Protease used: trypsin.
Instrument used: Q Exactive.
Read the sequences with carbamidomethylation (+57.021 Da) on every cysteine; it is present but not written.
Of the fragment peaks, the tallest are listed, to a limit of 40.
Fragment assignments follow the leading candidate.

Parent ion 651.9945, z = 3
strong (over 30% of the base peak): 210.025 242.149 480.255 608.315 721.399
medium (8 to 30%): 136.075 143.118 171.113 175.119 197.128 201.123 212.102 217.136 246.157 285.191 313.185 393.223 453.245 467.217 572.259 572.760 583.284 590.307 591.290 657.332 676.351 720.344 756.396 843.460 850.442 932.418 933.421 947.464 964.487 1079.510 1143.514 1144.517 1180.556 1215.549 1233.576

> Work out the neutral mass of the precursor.
Applying (m/z − 1.00728) × 3 yields 1952.962 Da.

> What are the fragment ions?
| m/z | ion |
|---|---|
| 175.119 | y_1 |
| 246.157 | y_2 |
| 393.223 | y_3 |
| 480.255 | y_4 |
| 608.315 | y_5 |
| 721.399 | y_6 |
| 850.442 | y_7 |
| 964.487 | y_8 |
| 1079.510 | y_9 |
| 1180.556 | y_10 |
| 242.149 | b_3 |
| 313.185 | b_4 |
| 1233.576 | b_13 |
| 590.307 | y_5-H2O |
| 591.290 | y_5-NH3 |
| 947.464 | y_8-NH3 |
| 453.245 | b_6-H2O |
| 657.332 | b_8-H2O |
| 756.396 | b_9-H2O |
| 1215.549 | b_13-H2O |
| 285.191 | a_4 |
| 143.118 | int(GL-CO) |
| 171.113 | int(GL) |
| 201.123 | int(VT) |

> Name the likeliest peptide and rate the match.
AGLAGTGFVTDNELQSFAR - very high, 99%

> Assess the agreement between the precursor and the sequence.
The deviation from the calculated m/z of 651.9937 is +1.3 ppm.